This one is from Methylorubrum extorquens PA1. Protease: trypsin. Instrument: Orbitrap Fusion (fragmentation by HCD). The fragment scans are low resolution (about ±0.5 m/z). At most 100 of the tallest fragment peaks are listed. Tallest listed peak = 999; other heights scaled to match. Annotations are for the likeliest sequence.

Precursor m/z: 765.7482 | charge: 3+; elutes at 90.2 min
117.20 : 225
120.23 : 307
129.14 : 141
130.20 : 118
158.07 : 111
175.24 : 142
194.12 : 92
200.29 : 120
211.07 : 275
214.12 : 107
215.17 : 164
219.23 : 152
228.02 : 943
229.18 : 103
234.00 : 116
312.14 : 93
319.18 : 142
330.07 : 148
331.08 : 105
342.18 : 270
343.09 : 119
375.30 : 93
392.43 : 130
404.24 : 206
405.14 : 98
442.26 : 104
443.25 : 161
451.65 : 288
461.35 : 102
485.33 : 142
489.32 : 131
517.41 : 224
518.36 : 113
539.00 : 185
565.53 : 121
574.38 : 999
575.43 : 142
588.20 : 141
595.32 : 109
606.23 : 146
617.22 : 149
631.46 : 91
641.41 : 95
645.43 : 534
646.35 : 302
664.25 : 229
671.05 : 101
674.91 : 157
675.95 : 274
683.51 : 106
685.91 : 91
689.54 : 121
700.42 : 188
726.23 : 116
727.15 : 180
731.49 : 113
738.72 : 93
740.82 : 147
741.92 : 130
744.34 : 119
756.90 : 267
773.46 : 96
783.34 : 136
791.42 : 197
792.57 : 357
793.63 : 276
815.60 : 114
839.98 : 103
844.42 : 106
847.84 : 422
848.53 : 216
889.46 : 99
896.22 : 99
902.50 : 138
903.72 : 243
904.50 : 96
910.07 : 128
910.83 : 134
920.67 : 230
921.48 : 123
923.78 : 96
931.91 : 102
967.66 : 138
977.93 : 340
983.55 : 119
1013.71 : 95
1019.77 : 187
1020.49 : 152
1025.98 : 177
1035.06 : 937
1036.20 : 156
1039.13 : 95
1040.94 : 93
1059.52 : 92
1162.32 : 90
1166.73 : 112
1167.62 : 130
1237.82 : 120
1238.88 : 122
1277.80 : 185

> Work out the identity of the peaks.
y(1) +R = 175.24, y(4) +TAG = 404.24, y(5) +L = 517.41, y(6) +G = 574.38, y(7) +A = 645.43, y(8) +F = 792.57, y(9) +Q = 920.67, y(10) +V = 1019.77, y(11) +F = 1166.73, y(12) +A = 1237.82, y(13)^2 +K = 683.51, y(16)^2 +NVD = 847.84, y(18)^2 +FI = 977.93, b(2) +VQ = 228.02, b(3) +N = 342.18, b(4) +F = 489.32, b(7) +INV = 815.60, a(2) = 200.29, b(10)^2 or y(16)^3 = 565.53, y(9)-H2O or a(8) = 902.50, immonium F = 120.23, y(6) 13C = 575.43, y(9) 13C = 921.48

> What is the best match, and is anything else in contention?
VQNFINVDKAFVQFAGLTAGR (secure, 99%)

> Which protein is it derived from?
Porin (KEC54_17605, A0A1P8QSD2), residues 145 to 165.

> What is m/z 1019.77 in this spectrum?
The ion observed at m/z 1019.77 is y(10). It represents the last 10 residues (VQFAGLTAGR), charge 1+.

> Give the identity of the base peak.
The signal at m/z 574.38 corresponds to y(6), namely the last 6 residues (GLTAGR), charge 1+.

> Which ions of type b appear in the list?
b2, b3, b4 and b7.